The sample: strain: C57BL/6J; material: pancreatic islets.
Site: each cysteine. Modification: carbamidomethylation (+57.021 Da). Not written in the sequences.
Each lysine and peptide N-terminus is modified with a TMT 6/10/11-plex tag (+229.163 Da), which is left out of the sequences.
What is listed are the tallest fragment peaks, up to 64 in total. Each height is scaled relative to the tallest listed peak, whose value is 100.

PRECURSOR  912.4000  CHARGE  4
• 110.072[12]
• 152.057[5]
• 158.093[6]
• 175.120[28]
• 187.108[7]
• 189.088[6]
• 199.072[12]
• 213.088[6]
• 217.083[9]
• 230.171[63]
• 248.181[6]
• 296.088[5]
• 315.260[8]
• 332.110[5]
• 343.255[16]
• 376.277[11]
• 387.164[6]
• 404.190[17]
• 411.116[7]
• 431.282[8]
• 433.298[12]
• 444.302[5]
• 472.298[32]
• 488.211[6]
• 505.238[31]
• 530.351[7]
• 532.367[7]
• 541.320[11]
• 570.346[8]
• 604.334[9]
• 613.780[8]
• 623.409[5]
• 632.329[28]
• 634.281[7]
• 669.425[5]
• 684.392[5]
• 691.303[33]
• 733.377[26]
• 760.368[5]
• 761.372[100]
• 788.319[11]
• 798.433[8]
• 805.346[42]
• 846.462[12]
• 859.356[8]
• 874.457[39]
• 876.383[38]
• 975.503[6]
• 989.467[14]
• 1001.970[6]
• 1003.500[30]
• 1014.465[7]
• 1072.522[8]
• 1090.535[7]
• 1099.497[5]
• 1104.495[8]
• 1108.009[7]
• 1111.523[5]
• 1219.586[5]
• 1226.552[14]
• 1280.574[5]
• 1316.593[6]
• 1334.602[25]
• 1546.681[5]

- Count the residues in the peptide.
  29 residues in total.

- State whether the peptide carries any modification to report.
  Yes, it bears phosphorylation on S17.

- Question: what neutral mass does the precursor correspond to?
  3645.571 Da, found by subtracting 1.00728 from the m/z and multiplying the difference by 4.

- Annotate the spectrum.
    175.12 y1 +R
  404.19 y4 +GGD
  505.24 y5 +T
  634.28 y6 +E
  691.30 y7 +G
  805.35 y8 +N
  876.38 y9 +A
  989.47 y10 +L
  1104.50 y11 +D
  343.26 b1 +L
  472.30 b2 +E
  632.33 b3 +C
  761.37 b4 +E
  874.46 b5 +L
  1003.50 b6 +E
  1090.54 b7 +S
  1334.60 b9 +ED
  1546.68 b11 +PD
  158.09 y1-NH3
  387.16 y4-NH3
  488.21 y5-NH3
  788.32 y8-NH3
  859.36 y9-NH3
  1001.97 y18-H3PO4^2
  1108.01 y20-H3PO4^2
  1072.52 b7-H2O
  1316.59 b9-H2O
  1280.57 b19-H3PO4^2
  315.26 a1
  444.30 a2
  604.33 a3
  733.38 a4
  846.46 a5
  975.50 a6
  189.09 internal ES-CO
  199.07 internal ES-H2O
  213.09 internal DP
  217.08 internal ES
  332.11 internal SED
  570.35 internal PDK
  684.39 internal PDKGG
  798.43 internal PDKGGN
  230.17 intact tag

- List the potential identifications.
  LECELESEDPDKGGNES(ph)DDLANGETGGDR, probability 0.99

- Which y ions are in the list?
  y1, y4, y5, y6, y7, y8, y9, y10 and y11.

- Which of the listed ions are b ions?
  b1, b2, b3, b4, b5, b6, b7, b9 and b11.

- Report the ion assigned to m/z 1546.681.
  Peak m/z 1546.681 -> b11: the first 11 residues (LECELESEDPD), charge 1+.